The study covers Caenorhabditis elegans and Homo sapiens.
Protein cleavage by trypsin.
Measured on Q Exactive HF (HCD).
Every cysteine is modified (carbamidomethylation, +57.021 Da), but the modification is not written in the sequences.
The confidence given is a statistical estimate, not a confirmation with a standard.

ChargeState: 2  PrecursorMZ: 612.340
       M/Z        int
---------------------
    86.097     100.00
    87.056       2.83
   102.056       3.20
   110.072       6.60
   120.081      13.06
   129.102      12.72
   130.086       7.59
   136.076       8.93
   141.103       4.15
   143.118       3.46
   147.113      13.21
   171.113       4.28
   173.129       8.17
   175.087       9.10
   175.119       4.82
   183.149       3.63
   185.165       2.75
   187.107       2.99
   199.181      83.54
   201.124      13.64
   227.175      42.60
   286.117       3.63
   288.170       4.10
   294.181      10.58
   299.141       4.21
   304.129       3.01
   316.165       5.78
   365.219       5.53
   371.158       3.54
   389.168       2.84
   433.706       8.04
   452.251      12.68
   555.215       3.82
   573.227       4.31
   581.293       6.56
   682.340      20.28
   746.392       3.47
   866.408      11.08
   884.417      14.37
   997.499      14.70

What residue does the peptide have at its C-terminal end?
K, lysine.

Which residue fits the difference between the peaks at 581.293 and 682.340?
Delta = 101.047; match: threonine (T) (residue mass 101.048).

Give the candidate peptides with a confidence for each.
1. LIIW(+15.99)TESAFK 90%

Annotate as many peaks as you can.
{"86.097": "imm. L/I", "102.056": "imm. E", "120.081": "imm. F", "129.102": "y1-H2O", "130.086": "y1-NH3", "147.113": "y1", "199.181": "a2", "227.175": "b2", "286.117": "internal-W(+15.99)T-H2O", "288.170": "internal-IW(+15.99)-CO", "294.181": "y2", "304.129": "internal-W(+15.99)T", "316.165": "internal-IW(+15.99)", "365.219": "y3", "389.168": "internal-TESA", "433.706": "y7-H2O^2+", "452.251": "y4", "581.293": "y5", "682.340": "y6", "866.408": "y7-H2O", "884.417": "y7", "997.499": "y8"}

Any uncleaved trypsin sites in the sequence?
Zero.

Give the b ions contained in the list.
b2.